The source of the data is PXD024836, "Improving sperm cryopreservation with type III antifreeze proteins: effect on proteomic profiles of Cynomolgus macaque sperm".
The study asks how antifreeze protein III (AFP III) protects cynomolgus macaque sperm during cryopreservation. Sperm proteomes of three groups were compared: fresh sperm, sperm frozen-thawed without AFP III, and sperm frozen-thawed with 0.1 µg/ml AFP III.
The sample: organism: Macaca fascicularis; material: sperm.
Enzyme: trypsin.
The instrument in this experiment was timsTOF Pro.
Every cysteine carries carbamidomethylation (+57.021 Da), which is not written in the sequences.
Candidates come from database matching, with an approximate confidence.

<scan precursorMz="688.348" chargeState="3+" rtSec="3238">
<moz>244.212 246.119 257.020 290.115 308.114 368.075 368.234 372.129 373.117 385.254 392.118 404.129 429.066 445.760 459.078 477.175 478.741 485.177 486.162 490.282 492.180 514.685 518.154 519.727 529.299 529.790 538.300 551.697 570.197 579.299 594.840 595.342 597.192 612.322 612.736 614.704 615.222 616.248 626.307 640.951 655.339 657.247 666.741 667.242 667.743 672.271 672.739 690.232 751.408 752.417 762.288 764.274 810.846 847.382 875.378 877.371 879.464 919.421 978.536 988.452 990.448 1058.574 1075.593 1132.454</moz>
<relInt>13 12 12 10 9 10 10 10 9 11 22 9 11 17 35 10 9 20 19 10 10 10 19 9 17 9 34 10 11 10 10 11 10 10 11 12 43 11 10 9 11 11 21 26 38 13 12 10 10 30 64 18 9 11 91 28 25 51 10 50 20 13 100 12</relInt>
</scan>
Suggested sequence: M[Oxidation]IPCD[Dehydrated]FLIPVQTQHPIR
ID confidence: high, 85%
Runners-up: something else, very low, 15%
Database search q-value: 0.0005
Measured neutral mass: 2062.022 Da
Fragment matches:
y3	385.254
y9-H2O++	529.299
y9-NH3++	529.790
y9++	538.300
y10++	594.840
y10++ isotope	595.342
b5	615.222
y6	751.408
b6	762.288
b7	875.378
y7	879.464
y8	978.536
b8	988.452
y9-NH3	1058.574
y9	1075.593